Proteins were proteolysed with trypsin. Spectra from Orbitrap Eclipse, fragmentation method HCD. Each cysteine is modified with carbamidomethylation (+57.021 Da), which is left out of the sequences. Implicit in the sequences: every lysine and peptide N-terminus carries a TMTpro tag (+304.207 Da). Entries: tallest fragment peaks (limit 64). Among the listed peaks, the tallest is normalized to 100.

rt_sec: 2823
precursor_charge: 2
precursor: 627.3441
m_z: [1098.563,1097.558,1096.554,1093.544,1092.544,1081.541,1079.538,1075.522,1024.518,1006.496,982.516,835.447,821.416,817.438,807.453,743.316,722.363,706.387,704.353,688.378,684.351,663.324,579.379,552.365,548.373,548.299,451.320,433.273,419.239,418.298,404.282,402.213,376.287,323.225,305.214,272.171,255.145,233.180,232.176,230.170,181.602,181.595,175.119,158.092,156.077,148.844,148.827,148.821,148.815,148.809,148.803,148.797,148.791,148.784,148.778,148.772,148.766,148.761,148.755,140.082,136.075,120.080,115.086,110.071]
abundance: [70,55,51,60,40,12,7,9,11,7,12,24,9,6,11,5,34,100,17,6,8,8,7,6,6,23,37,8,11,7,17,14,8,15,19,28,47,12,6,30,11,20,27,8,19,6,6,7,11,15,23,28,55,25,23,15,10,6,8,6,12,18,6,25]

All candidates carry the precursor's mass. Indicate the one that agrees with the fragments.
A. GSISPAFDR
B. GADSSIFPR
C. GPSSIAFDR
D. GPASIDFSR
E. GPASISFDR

Option B.

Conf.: 99%
Marked peaks:
mz,ion
175.119,y1 +R
272.171,y2 +P
419.239,y3 +F
706.387,y6 +SSI
821.416,y7 +D
433.273,b2 +GA
548.299,b3 +D
722.363,b5 +SS
835.447,b6 +I
982.516,b7 +F
158.092,y1-NH3
255.145,y2-NH3
402.213,y3-NH3
688.378,y6-H2O
704.353,b5-H2O
817.438,b6-H2O
807.453,a6
120.080,immonium F
305.214,cleaved tag